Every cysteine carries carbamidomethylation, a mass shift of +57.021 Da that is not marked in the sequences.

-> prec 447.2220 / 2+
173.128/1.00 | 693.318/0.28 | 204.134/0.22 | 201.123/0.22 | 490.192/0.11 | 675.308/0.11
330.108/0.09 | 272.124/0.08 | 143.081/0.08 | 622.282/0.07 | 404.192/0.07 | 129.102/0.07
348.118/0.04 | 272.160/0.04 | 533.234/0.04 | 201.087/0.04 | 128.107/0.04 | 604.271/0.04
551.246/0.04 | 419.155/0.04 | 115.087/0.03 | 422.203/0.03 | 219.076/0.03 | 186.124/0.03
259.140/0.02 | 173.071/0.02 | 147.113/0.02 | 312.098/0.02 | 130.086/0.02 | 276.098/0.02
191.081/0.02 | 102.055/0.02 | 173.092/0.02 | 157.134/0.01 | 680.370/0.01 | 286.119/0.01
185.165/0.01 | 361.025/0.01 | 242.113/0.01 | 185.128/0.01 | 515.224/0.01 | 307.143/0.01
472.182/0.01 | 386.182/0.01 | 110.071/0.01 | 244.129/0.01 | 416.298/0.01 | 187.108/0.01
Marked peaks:
  102.055 imm(E)
  115.087 AA-CO internal
  129.102 y1-H2O
  130.086 y1-NH3
  143.081 AA internal
  147.113 y1
  157.134 LA-CO internal
  173.128 a2
  185.128 LA internal
  201.123 b2
  272.160 b3
  276.098 QM(+15.99) internal
  533.234 y4-H2O
  551.246 y4
  604.271 y5-H2O
  622.282 y5
  675.308 y6-H2O
  693.318 y6
Putative IDs:
1) SLAAQM(+15.99)EK (confidence 90%)
Formula: C36H64N10O14S
Calculated monoisotopic mass: 892.4324 Da
Cleavages seen: 4 of 7
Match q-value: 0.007
Protein: CWF19-like protein 2 (CWF19L2, Q2TBE0)
Species: Homo sapiens
Precursor neutral mass: 892.429 Da
Order taken from the database: S1-L2, Q5-E7

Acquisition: The sample was obtained from Homo sapiens. Sample details: material: right atrium biopsy; clinical group: mitral valve regurgitation; fraction: 12. Peptides were produced with trypsin as the protease. Instrument: Q Exactive; fragmentation: HCD.